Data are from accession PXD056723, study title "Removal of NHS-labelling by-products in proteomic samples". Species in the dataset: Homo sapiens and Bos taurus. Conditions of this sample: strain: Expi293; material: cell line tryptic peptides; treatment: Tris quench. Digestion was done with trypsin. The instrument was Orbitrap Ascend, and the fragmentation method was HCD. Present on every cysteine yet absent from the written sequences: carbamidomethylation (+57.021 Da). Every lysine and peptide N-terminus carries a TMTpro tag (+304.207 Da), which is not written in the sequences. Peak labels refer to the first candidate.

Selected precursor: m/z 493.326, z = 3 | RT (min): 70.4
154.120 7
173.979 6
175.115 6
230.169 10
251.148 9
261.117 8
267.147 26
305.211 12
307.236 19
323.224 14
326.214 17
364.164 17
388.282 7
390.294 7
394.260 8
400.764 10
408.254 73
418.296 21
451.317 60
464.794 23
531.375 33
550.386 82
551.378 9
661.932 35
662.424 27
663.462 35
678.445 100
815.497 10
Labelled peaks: 451.317 y_1 +K, 550.386 y_2 +V, 663.462 y_3 +L, 400.764 y_4++ +H, 418.296 b_1 +L, 531.375 b_2 +I, 678.445 b_3 +F, 815.497 b_4 +H, 408.254 b_4++, 464.794 b_5++ +L, 390.294 a_1, 251.148 internal-HL, 305.211 whole tag
Match: LIFHLVK (0.65) / LLFHLVK (0.30)
These differ only by I and L, which have the same mass.
Precursor neutral mass: 1476.956 Da